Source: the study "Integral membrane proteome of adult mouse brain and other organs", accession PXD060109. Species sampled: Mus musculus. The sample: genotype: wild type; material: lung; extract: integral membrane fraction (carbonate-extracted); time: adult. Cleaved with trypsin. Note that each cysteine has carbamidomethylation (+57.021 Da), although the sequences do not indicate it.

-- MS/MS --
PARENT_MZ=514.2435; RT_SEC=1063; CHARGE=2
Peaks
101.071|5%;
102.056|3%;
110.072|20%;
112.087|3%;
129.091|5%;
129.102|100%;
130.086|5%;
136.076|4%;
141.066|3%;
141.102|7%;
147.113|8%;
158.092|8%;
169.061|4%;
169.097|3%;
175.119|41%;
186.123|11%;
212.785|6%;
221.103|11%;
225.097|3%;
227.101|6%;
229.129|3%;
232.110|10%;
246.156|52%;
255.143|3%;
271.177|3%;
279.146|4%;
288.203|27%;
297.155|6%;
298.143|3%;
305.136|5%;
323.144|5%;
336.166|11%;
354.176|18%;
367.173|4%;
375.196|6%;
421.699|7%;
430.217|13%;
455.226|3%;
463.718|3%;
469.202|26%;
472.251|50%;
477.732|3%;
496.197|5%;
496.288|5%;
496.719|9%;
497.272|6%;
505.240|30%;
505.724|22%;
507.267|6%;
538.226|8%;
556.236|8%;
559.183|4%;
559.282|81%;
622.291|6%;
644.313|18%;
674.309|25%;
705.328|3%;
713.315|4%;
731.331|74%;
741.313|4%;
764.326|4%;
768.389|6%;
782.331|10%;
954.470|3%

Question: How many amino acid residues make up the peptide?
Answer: A total of 10 residues.

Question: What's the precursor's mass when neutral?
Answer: Result 1026.472 Da; calc: (m/z − 1.00728) × 2.

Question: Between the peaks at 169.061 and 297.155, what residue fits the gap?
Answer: Here the gap is 128.094, a match for lysine (K) with its residue mass of 128.095.

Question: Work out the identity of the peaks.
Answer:
175.119  y1 +R
246.156  y2 +A
375.196  y3 +E
472.251  y4 +P
559.282  y5 +S
674.309  y6 +D
731.331  y7 +G
430.217  y8 2+ +K
169.061  b2 +[Gln->pyro-Glu]-QG
297.155  b3 +K
354.176  b4 +G
469.202  b5 +D
556.236  b6 +S
782.331  b8 +PE
158.092  y1-NH3
229.129  y2-NH3
455.226  y4-NH3
713.315  y7-H2O
421.699  y8-NH3 2+
279.146  b3-H2O
336.166  b4-H2O
538.226  b6-H2O
764.326  b8-H2O
141.066  a2
505.240  prec-H2O 2+
186.123  int. GK
227.101  int. PE
101.071  Q immonium
102.056  E immonium
112.087  R-NH3 immonium

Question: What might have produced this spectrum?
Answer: [Gln->pyro-Glu]-QGKGDSPEAR
Confidence: very strong
Next best: nothing close

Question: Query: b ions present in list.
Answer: b2, b3, b4, b5, b6 and b8.

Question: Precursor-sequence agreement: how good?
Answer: The calculated m/z comes out at 514.2438, for an error of -0.6 ppm.